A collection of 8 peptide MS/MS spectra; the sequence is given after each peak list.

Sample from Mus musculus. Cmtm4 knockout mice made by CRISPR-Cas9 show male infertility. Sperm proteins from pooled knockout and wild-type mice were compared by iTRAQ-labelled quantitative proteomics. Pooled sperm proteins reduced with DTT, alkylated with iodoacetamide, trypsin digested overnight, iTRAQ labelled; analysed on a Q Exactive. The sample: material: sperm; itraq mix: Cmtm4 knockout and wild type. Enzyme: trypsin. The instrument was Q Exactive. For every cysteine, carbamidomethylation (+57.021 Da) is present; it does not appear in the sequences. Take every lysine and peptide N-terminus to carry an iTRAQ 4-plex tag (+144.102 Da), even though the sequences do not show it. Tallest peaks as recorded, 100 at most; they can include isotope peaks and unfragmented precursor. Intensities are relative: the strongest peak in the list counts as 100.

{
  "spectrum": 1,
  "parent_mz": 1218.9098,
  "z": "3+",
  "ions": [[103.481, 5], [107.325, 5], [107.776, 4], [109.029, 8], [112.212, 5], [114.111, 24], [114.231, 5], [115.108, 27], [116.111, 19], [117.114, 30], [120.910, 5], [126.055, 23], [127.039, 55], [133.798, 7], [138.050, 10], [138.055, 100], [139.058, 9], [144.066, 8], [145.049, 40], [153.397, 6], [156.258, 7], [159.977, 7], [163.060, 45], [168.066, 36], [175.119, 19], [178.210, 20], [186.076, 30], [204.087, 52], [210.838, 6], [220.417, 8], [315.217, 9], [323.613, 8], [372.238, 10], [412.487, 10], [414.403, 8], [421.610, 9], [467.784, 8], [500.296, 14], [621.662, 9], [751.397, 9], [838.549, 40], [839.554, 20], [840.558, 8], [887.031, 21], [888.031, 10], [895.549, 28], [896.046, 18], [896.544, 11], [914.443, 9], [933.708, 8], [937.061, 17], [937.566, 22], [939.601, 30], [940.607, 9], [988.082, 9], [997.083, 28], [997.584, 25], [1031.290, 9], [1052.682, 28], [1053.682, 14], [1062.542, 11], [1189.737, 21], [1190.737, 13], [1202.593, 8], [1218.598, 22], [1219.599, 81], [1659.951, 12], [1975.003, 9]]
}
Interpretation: LN[Glycan:HexNAc2Hex9]QTHLTPLLLINR
Confidence: 0.90
Other candidates: none
Marked peaks: ox HexNAc fragment 138.055, ox HexNAc 204.087, y7 838.549, ox HexNAc-2H2O 168.066, y8 939.601, reporter ion 117.114, ox HexNAc-H2O 186.076, Y0 2+ 895.549, Y1 2+ 997.083, y9 1052.682, reporter ion 115.108, Y1 2+ iso1 997.584, reporter ion 114.111, y10 1189.737, y7 iso1 839.554, reporter ion 116.111, y1 175.119, Y0 2+ iso1 896.046, y9 iso1 1053.682, b3 500.296, y10 iso1 1190.737, Y0 2+ iso2 896.544, b2 372.238, ox HexNAc fragment iso1 139.058, y8 iso1 940.607, y7 iso2 840.558, ox HexNAc fragment 144.066

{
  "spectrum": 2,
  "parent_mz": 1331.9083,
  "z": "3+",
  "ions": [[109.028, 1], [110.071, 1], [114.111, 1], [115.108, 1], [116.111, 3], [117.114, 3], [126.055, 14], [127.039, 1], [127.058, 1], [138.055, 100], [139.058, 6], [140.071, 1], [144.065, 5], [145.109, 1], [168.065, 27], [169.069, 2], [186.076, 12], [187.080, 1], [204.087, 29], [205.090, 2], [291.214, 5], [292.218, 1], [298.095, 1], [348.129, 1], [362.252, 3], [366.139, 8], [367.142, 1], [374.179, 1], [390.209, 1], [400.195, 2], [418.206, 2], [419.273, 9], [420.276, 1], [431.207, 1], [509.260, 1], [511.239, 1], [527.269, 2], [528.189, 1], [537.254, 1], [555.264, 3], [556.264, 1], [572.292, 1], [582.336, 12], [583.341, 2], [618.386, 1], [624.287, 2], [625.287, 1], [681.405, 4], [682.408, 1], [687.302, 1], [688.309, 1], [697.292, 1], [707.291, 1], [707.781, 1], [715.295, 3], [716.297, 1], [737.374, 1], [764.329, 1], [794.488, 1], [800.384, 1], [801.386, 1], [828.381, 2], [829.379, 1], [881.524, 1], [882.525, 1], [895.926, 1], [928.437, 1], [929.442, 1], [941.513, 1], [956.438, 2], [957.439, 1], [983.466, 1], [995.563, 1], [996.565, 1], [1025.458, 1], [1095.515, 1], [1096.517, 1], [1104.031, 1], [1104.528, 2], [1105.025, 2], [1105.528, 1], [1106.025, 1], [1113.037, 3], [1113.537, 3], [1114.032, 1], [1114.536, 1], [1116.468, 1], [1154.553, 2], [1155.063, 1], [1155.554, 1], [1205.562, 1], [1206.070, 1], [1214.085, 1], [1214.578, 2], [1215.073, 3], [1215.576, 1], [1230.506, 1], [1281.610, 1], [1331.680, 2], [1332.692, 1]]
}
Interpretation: DGTHCLQCNNSLVYGAK carrying about 1769 Da of N-glycan of unsettled composition
Confidence: 0.90
Other candidates: none
Marked peaks: ox HexNAc fragment 138.055, ox HexNAc 204.087, ox HexNAc-2H2O 168.065, y4 582.336, ox HexNAc-H2O 186.076, y3 419.273, ox HexHexNAc 366.139, ox HexNAc fragment iso1 139.058, y1 291.214, ox HexNAc fragment 144.065, y5 681.405, reporter ion 116.111, b5 715.295, b4 555.264, reporter ion 117.114, y2 362.252, Y0 2+ iso1 1113.537, Y0 2+ 1113.037, Y1 2+ iso1 1215.073, ox HexNAc-2H2O iso1 169.069, y4 iso1 583.341, Y1 2+ 1214.578, b7 956.438, a4 527.269, b6 828.381, b3 418.206, ox HexNAc iso1 205.090, b3-H2O 400.195, a5 687.302, reporter ion 115.108, reporter ion 114.111, y7 881.524, Y1 2+ iso2 1215.576, y6 794.488, ox HexHexNAc iso1 367.142, y3 iso1 420.276, ox HexNAc-H2O iso1 187.080, Y0 2+ iso2 1114.032, b4-H2O 537.254, b5 iso1 716.297, b7 iso1 957.439, a6 800.384, cleaved tag 145.109, b4 iso1 556.264, b6 iso1 829.379, y5 iso1 682.408, Y0 2+ iso3 1114.536, a7 928.437, y7 iso1 882.525, a5 iso1 688.309, y1 iso1 292.218, a6 iso1 801.386, a7 iso1 929.442, int(HC) 298.095

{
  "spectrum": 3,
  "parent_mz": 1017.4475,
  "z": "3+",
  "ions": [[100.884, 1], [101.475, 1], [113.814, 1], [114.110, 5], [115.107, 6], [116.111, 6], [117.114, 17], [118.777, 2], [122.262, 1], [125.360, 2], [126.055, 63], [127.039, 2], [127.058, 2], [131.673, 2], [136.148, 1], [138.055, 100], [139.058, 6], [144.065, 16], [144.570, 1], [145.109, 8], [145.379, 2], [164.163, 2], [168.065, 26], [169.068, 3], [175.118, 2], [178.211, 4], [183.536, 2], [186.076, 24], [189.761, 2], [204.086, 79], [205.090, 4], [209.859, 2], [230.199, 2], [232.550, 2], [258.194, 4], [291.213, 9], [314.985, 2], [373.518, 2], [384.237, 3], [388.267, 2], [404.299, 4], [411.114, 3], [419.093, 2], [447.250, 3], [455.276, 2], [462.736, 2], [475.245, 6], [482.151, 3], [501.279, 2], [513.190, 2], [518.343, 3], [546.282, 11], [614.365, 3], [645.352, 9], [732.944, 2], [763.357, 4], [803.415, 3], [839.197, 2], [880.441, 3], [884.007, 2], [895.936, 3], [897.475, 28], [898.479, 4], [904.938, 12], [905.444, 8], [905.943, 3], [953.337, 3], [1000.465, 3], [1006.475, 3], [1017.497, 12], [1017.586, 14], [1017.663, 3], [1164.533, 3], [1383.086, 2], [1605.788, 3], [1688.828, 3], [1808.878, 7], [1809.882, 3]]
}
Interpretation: IGCAVSNCPNLTR, glycosylated (about 1445 Da of glycan, composition uncertain)
Confidence: 0.90
Other candidates: none
Marked peaks: ox HexNAc fragment 138.055, ox HexNAc 204.086, ox HexNAc-2H2O 168.065, ox HexNAc-H2O 186.076, reporter ion 117.114, ox HexNAc fragment 144.065, Y1 2+ 904.938, b4 546.282, b5 645.352, Y1 2+ iso1 905.444, cleaved tag 145.109, Y1 1808.878, reporter ion 115.107, b3 475.245, reporter ion 116.111, ox HexNAc fragment iso1 139.058, reporter ion 114.110, ox HexNAc iso1 205.090, b1 258.194, Y1 iso1 1809.882, a3 447.250, Y0 1605.788, Y1 2+ iso2 905.943, ox HexNAc-2H2O iso1 169.068, a1 230.199, y1 175.118

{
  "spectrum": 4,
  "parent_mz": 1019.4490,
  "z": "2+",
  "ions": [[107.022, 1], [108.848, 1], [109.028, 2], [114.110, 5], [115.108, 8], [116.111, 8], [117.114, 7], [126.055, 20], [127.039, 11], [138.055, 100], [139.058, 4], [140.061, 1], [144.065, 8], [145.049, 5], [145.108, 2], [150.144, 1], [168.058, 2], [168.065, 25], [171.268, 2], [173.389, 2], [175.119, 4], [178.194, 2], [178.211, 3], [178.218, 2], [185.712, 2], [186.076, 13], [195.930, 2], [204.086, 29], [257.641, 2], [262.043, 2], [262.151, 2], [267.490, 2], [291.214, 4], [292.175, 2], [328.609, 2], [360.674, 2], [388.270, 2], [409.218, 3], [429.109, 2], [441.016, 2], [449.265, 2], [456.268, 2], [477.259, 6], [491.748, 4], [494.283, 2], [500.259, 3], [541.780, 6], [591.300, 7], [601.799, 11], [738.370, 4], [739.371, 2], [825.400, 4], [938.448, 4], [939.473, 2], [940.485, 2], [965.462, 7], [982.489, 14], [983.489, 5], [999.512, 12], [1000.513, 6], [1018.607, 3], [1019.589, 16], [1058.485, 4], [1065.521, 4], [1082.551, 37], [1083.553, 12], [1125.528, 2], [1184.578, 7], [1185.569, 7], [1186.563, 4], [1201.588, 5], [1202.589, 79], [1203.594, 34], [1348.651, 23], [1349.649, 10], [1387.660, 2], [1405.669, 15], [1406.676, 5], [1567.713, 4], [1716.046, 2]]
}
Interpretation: FGQN[Glycan:HexNAc2Hex3Fuc1]FSR
Confidence: 0.90
Other candidates: none
Marked peaks: ox HexNAc fragment 138.055, Y1 1202.589, Y1 iso1 1203.594, ox HexNAc 204.086, ox HexNAc-2H2O 168.065, Y1+Fuc 1348.651, Y2 1405.669, ox HexNAc-H2O 186.076, Y0 999.512, Y1 2+ 601.799, Y1+Fuc iso1 1349.649, reporter ion 115.108, ox HexNAc fragment 144.065, reporter ion 116.111, b4 591.300, reporter ion 117.114, b3 477.259, Y0 iso1 1000.513, reporter ion 114.110, Y2 iso1 1406.676, b5 738.370, Y3 1567.713, b6 825.400, y1 175.119, ox HexNAc fragment iso1 139.058, y3 409.218, Y0 2+ 500.259, b5 iso1 739.371, a3 449.265, b1 292.175, cleaved tag 145.108, y2 262.151

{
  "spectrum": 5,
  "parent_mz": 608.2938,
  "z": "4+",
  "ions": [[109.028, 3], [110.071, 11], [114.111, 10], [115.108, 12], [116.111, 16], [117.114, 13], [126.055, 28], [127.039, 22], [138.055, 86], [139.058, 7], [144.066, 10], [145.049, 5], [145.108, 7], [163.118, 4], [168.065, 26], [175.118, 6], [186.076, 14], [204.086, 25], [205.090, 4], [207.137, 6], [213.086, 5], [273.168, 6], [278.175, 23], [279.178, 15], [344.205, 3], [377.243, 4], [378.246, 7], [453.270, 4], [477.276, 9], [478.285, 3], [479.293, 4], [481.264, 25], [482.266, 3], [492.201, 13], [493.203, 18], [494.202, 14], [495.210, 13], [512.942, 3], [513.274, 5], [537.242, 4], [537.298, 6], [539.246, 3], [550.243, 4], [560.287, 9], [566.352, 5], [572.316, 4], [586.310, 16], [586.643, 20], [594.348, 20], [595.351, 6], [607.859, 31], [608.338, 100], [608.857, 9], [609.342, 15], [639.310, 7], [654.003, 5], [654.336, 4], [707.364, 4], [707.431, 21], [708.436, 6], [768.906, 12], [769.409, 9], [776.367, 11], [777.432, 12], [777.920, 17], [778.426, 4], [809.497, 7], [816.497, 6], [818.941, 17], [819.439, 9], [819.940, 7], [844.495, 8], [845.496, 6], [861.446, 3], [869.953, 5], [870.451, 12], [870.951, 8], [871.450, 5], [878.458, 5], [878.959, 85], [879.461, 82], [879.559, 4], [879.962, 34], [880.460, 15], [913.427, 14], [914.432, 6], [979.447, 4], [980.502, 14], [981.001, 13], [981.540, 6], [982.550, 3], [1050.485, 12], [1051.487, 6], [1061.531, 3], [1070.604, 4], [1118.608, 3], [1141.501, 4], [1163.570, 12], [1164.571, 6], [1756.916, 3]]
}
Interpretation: QAHILHHHFNR carrying about 876 Da of N-glycan of unsettled composition
Confidence: 0.90
Other candidates: none
Marked peaks: ox HexNAc fragment 138.055, Y1 2+ 878.959, Y1 2+ iso1 879.461, Y1 2+ iso2 879.962, ox HexNAc-2H2O 168.065, ox HexNAc 204.086, b3 481.264, b5 707.431, b4 594.348, Y1 3+ iso1 586.643, reporter ion 116.111, Y1 3+ 586.310, Y1 2+ iso3 880.460, Y2 2+ 980.502, ox HexNAc-H2O 186.076, reporter ion 117.114, Y2 2+ iso1 981.001, reporter ion 115.108, immonium H 110.071, reporter ion 114.111, ox HexNAc fragment 144.066, b6 844.495, cleaved tag 145.108, ox HexNAc fragment iso1 139.058, b5 iso1 708.436, a6 816.497, y1 175.118, b1 273.168, b4 iso1 595.351, b6 iso1 845.496, a4 566.352, Y2 3+ 654.003, a3 453.270, Y2 3+ iso1 654.336, ox HexNAc iso1 205.090, b8 1118.608, Y3 2+ 1061.531, Y1 1756.916, b3 iso1 482.266, b2 344.205

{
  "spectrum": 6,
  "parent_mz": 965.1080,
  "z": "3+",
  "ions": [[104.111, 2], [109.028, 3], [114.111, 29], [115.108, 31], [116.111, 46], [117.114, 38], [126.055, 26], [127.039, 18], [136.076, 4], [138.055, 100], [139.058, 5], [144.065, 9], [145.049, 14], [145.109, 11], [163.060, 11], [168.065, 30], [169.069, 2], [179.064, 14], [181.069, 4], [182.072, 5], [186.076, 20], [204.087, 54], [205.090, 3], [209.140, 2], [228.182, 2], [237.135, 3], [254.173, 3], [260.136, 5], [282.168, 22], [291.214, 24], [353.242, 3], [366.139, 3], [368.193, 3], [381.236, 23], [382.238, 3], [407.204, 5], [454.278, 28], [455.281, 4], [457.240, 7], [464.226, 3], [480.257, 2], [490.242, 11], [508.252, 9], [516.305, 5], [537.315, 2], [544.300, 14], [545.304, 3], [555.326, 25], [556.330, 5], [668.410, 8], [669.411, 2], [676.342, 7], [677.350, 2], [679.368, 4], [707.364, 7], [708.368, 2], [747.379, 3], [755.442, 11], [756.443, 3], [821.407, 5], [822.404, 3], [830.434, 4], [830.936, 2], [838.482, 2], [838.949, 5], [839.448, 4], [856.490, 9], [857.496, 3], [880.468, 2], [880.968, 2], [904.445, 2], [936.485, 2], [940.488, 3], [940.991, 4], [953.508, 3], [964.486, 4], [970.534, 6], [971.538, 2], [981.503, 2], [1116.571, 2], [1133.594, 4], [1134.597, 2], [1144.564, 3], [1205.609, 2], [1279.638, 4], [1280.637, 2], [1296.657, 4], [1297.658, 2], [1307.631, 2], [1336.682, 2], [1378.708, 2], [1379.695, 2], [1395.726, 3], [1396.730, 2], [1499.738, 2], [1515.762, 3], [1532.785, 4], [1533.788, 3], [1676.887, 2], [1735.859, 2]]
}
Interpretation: HVYYN[Glycan:HexNAc2Hex5]TSLTYK
Confidence: 0.90
Other candidates: none
Marked peaks: ox HexNAc fragment 138.055, ox HexNAc 204.087, reporter ion 116.111, reporter ion 117.114, reporter ion 115.108, ox HexNAc-2H2O 168.065, reporter ion 114.111, y2 454.278, y3 555.326, y1 291.214, b2 381.236, b1 282.168, ox HexNAc-H2O 186.076, b3 544.300, y5 755.442, cleaved tag 145.109, ox HexNAc fragment 144.065, y6 856.490, y4 668.410, b4 707.364, y7 970.534, Y0 2+ 838.949, a3 516.305, b5 821.407, ox HexNAc fragment iso1 139.058, y3 iso1 556.330, y9 1296.657, y8 1133.594, y2 iso1 455.281, y9-NH3 1279.638, a4 679.368, immonium Y 136.076, Y1 2+ iso1 940.991, Y0 2+ iso1 839.448, ox HexNAc iso1 205.090, a1 254.173, y7-NH3 953.508, b3 iso1 545.304, y5 iso1 756.443, a2 353.242, Y1 2+ 940.488, y10 1395.726, b5 iso1 822.404, b2 iso1 382.238, ox HexHexNAc 366.139, y6 iso1 857.496, y9 iso1 1297.658, y7 iso1 971.538, b6-H2O 904.445, y8-NH3 1116.571, b9-H2O 1205.609, y6-H2O 838.482, y4 iso1 669.411, y9-NH3 iso1 1280.637, y10-NH3 1378.708, y3-H2O 537.315, y10 iso1 1396.730, ox HexNAc-2H2O iso1 169.069, b4 iso1 708.368, y8 iso1 1134.597, Y0 1676.887

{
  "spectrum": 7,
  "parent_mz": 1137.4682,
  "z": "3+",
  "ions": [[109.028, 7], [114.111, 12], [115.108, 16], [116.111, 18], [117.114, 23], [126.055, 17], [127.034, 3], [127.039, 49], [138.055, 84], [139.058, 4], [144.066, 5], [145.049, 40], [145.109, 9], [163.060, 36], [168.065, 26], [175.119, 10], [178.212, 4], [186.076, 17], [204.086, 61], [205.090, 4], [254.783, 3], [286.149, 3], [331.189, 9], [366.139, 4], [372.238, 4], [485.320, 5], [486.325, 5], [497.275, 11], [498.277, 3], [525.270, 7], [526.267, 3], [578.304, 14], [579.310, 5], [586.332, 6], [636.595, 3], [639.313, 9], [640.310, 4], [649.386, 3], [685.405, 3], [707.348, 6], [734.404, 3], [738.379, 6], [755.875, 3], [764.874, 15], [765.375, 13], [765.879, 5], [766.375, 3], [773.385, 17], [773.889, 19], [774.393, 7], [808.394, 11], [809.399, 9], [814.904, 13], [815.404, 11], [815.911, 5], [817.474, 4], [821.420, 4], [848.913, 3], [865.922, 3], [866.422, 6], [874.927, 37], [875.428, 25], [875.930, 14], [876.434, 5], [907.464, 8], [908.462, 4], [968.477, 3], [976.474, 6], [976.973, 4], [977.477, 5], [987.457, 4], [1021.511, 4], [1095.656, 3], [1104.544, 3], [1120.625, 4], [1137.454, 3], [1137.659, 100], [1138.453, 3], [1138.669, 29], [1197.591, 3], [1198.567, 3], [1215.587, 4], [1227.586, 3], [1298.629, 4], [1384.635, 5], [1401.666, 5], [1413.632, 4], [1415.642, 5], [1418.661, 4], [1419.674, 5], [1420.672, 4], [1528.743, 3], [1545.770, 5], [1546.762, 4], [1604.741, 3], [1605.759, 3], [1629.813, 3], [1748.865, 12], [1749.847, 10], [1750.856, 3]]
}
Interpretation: WGHN[Glycan:HexNAc2Hex9]VTEFQQR
Confidence: 0.90
Other candidates: none
Marked peaks: ox HexNAc fragment 138.055, ox HexNAc 204.086, Y1 2+ 874.927, ox HexNAc-2H2O 168.065, Y1 2+ iso1 875.428, reporter ion 117.114, Y0 2+ iso1 773.889, reporter ion 116.111, Y0 2+ 773.385, ox HexNAc-H2O 186.076, reporter ion 115.108, Y1 2+ iso2 875.930, y4 578.304, reporter ion 114.111, y6 808.394, a3 497.275, y1 175.119, b1 331.189, b4 639.313, cleaved tag 145.109, y6 iso1 809.399, y7 907.464, b3 525.270, Y0 2+ iso2 774.393, Y2 2+ 976.474, y5 707.348, b5 738.379, Y0 1545.770, ox HexNAc fragment 144.066, Y1 2+ iso3 876.434, y4 iso1 579.310, Y2 2+ iso2 977.477, Y2 2+ iso1 976.973, ox HexNAc iso1 205.090, ox HexHexNAc 366.139, y10 1215.587, Y0 iso1 1546.762, ox HexNAc fragment iso1 139.058, y7 iso1 908.462, b6-H2O 821.420, y8 1021.511, b7 968.477, y2-NH3 286.149, a3 iso1 498.277, y10-NH3 1198.567

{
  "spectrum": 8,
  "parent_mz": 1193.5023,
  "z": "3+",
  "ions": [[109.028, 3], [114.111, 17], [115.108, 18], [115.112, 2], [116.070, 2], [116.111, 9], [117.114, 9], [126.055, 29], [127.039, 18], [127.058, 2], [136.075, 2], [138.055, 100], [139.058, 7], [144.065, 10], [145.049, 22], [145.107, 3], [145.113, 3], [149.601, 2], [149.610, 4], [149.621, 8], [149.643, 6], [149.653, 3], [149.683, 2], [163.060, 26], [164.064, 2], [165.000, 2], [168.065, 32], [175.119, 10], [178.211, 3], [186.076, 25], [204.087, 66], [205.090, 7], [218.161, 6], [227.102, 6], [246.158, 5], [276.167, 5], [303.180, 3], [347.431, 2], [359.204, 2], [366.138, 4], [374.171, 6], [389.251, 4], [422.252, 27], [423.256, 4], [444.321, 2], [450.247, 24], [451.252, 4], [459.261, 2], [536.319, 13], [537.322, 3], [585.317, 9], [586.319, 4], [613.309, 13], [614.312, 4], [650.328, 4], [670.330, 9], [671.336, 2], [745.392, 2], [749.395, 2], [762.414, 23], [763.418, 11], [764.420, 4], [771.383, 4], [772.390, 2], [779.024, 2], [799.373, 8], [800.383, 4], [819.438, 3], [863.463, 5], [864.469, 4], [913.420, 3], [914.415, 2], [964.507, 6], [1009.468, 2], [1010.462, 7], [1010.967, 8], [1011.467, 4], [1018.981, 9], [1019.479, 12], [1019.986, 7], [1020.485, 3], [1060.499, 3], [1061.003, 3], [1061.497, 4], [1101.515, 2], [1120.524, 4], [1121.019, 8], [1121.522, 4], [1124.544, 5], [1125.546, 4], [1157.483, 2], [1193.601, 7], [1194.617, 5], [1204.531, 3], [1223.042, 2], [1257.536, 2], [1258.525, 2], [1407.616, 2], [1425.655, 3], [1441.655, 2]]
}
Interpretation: TGFYGEN[Glycan:HexNAc2Hex7]CTTPEFLTR as its M+1 isotope
Confidence: 0.90
Other candidates: none
Marked peaks: ox HexNAc fragment 138.055, ox HexNAc 204.087, ox HexNAc-2H2O 168.065, a3 422.252, ox HexNAc-H2O 186.076, b3 450.247, y6 762.414, reporter ion 115.108, reporter ion 114.111, y4 536.319, b4 613.309, Y0 2+ iso1 1019.479, y6 iso1 763.418, ox HexNAc fragment 144.065, y1 175.119, b5 670.330, reporter ion 116.111, reporter ion 117.114, a4 585.317, Y0 2+ 1018.981, Y1 2+ iso1 1121.019, b6 799.373, ox HexNAc fragment iso1 139.058, Y0 2+ iso2 1019.986, ox HexNAc iso1 205.090, y8 964.507, int(PE) 227.102, int(PEF) 374.171, a1 218.161, b1 246.158, y9 1124.544, y2 276.167, y7 863.463, y3 389.251, a3 iso1 423.256, b6 iso1 800.383, ox HexHexNAc 366.138, b4 iso1 614.312, Y1 2+ 1120.524, y6 iso2 764.420, b3 iso1 451.252, a4 iso1 586.319, Y1 2+ iso2 1121.522, y9 iso1 1125.546, a6 771.383, y7 iso1 864.469, b7 913.420, b2 303.180, y4 iso1 537.322, Y0 2+ iso3 1020.485, b5 iso1 671.336, y6-NH3 745.392, reporter ion 115.112, y12-NH3 1407.616, b10-H2O 1257.536, a6 iso1 772.390, b9-NH3 1157.483, immonium Y 136.075